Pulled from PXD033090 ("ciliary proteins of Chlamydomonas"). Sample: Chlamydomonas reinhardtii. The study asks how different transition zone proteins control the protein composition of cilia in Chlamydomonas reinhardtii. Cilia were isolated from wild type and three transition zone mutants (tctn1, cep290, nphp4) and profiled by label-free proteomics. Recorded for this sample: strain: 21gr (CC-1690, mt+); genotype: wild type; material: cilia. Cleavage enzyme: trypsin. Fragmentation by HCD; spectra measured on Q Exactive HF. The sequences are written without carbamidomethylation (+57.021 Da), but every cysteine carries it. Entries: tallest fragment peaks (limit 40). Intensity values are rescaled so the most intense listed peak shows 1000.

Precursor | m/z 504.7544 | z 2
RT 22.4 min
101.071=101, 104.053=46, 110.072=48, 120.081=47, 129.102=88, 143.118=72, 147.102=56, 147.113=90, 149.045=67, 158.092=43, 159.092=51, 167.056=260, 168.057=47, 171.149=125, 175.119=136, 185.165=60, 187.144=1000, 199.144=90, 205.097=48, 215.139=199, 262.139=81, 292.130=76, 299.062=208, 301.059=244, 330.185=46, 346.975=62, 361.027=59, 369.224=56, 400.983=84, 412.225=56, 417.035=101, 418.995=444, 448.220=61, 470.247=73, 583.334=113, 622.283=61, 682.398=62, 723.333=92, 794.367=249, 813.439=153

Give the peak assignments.
147.113  y1
262.139  y2
448.220  y3
622.283  y5
723.333  y6
794.367  y7
215.139  b2
129.102  y1-H2O
187.144  a2
159.092  Imm-W

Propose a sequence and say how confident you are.
TLATSSWDK
Estimated probability: 99%

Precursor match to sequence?
The calculated m/z comes out at 504.7535, for an error of +1.9 ppm.

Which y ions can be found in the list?
y1, y2, y3, y5, y6 and y7.

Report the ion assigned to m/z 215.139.
m/z 215.139 represents b2, namely the first 2 residues (TL), charge 1+.